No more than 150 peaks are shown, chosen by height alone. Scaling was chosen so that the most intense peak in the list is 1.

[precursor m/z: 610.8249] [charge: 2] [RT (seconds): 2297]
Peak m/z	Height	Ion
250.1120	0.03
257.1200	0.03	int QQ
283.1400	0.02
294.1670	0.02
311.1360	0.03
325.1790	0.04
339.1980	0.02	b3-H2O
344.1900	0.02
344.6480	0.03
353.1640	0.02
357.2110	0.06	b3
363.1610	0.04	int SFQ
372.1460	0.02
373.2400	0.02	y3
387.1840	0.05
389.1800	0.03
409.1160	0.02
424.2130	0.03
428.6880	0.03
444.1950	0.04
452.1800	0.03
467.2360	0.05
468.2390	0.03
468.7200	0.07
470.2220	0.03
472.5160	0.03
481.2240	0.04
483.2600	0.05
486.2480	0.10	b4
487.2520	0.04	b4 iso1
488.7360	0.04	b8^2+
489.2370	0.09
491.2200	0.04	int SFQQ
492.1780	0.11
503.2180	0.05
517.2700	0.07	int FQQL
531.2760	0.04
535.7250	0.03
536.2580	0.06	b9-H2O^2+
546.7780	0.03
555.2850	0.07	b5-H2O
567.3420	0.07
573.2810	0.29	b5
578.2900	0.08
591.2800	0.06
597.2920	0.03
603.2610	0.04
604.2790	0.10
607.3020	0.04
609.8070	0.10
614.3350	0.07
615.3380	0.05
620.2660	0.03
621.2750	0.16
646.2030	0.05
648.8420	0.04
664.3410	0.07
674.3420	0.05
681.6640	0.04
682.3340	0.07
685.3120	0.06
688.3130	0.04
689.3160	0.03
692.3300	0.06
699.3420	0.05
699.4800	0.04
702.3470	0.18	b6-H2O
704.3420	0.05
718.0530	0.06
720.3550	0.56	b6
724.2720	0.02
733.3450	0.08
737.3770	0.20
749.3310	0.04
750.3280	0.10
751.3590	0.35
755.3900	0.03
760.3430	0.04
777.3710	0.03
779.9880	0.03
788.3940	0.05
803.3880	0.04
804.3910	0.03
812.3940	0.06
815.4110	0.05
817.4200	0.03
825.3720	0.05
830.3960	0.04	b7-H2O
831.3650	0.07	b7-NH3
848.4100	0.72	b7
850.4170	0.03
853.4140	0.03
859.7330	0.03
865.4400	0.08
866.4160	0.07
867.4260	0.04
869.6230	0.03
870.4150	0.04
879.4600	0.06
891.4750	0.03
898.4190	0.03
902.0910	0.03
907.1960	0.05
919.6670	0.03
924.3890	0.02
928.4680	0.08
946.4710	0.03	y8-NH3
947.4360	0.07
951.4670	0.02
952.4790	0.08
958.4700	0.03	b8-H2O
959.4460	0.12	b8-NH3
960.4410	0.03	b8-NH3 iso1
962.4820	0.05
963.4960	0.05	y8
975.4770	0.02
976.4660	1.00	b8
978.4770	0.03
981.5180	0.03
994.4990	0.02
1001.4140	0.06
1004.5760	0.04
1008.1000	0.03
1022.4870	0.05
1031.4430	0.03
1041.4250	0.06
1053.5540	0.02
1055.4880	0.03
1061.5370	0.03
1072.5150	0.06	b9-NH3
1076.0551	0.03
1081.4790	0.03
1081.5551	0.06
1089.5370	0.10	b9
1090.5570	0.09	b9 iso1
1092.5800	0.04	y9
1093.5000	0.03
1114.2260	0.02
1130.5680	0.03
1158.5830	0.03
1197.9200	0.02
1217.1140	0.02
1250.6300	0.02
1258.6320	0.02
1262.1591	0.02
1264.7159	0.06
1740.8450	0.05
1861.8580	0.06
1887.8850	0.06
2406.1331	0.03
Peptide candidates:
1) KEVESFQQLL	99%
Modifications: none | Elemental formula: C55H89N13O18 | Monoisotopic mass: 1219.6449 Da | Intensity explained: 41% | Bonds covered: 9 of 9 | Protein match: Vacuolar protein sorting-associated protein 52 homolog (VPS52, Q8N1B4) | Residues: 584-593

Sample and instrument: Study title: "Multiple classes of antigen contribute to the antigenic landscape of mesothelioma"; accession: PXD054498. Source organism: Homo sapiens. Conditions of this sample: material: pleural effusion cells; clinical group: epithelioid malignant pleural mesothelioma; extract: HLA class I peptides (W6/32 immunoprecipitation). Peptides analyzed as is, no protease digest. The instrument used was Bruker Daltonics timsTOF series.